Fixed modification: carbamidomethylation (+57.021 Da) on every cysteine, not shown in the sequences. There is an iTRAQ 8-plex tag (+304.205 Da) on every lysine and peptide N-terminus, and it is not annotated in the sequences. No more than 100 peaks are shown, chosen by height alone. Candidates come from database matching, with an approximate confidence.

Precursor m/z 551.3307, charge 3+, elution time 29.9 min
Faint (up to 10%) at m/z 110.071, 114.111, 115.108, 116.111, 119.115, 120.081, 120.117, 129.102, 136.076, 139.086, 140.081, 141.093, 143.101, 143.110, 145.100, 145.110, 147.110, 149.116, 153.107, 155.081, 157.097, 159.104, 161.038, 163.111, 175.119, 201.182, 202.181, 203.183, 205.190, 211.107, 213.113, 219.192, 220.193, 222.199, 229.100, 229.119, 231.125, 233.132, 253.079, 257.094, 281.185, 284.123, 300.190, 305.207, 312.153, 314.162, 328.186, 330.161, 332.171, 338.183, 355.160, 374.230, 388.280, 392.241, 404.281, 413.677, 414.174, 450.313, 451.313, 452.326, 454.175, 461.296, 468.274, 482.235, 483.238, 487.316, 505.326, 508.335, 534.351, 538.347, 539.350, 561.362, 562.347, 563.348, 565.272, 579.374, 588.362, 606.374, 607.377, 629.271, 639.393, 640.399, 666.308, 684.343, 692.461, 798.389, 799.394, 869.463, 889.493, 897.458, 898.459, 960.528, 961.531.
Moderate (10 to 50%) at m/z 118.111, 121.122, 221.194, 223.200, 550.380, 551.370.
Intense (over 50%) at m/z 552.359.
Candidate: SITPGEAIQK
Probability: 99%
Alternatives: -
Calculated monoisotopic mass: 1650.9766 Da | Precursor error: -3.8 ppm | Matched intensity: 22% | Bond coverage: 7 of 9 | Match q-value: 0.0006 | Protein match: Charged multivesicular body protein 4b (C7M84_000947, A0A3R7PXM5) | Position in protein: 15-24 | Organism: Penaeus vannamei | Measured neutral mass: 1650.970 Da | Order not shown by the fragments: P4-E6
Labelled peaks:
114.111	reporter ion
115.108	reporter ion
116.111	reporter ion
118.111	reporter ion
119.115	reporter ion
120.117	reporter ion
121.122	reporter ion
392.241	b1
451.313	y1
487.316	b2-H2O
505.326	b2
561.362	y2-H2O
562.347	y2-NH3
563.348	y2-NH3 M+1
579.374	y2
588.362	b3-H2O
606.374	b3
607.377	b3 M+1
692.461	y3
889.493	b6
960.528	b7
961.531	b7 M+1

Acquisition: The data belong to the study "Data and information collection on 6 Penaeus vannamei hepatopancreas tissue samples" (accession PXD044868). Organism of origin: Penaeus vannamei. The sample: material: hepatopancreas; treatment: white spot syndrome virus infection; time: 12 h post infection. Protease for the digest: trypsin. Instrument of acquisition: Q Exactive HF.